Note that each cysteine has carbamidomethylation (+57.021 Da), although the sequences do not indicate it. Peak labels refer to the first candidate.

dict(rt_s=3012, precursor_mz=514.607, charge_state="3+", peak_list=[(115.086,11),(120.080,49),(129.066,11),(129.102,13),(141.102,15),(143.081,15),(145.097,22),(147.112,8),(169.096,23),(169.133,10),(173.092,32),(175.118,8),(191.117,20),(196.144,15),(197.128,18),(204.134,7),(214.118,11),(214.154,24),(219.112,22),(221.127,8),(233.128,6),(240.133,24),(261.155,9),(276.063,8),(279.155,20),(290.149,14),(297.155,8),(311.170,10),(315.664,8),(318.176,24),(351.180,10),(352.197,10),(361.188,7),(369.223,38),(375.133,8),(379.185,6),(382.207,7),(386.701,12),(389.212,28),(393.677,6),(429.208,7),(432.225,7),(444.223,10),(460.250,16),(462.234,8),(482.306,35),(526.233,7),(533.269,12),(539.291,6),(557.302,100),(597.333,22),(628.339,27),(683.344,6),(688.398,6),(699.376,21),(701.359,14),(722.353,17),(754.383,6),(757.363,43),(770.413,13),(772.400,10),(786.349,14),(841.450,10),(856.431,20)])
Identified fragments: 115.086 is internal AA-CO; 120.080 is imm F; 129.066 is internal AG; 129.102 is y_1-H2O; 141.102 is internal PA-CO; 143.081 is internal AA; 147.112 is y_1; 169.096 is internal PA; 191.117 is a_2; 204.134 is y_2; 214.118 is internal AAA; 219.112 is b_2; 240.133 is internal PAA; 261.155 is y_3; 279.155 is y_7(2+); 290.149 is b_3; 297.155 is internal PAAG; 311.170 is internal PAAA; 318.176 is y_4; 361.188 is b_4; 382.207 is internal PAAAA; 389.212 is y_5; 432.225 is b_5; 460.250 is y_6; 533.269 is b_6; 557.302 is y_7; 628.339 is y_8; 683.344 is b_8-H2O; 699.376 is y_9; 701.359 is b_8; 754.383 is b_9-H2O; 770.413 is y_10; 772.400 is b_9; 841.450 is y_11
Top candidate: FAAAATPAAAAAPAAGGGK (confidence 99%)
Modified residues: none
Chemical formula: C68H108N20O21
Monoisotopic mass: 1540.7998 Da
Intensity explained: 57%
Bonds covered: 16 of 18
Likely also present: TAVCDIPPR/2 at m/z 514.76, with 173.092 is b_2; 175.118 is y_1; 369.223 is y_3; 482.306 is y_4; 597.333 is y_5; 757.363 is y_6; 856.431 is y_7

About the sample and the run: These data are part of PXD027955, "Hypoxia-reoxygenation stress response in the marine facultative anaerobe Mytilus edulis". The sample comes from Mytilus edulis. Recorded for this sample: material: digestive gland mitochondria; extract: phosphoprotein enrichment; treatment: hypoxia-reoxygenation (10 min anoxia, 15 min reoxygenation). Peptides were generated by digestion with trypsin. Measured on Q Exactive.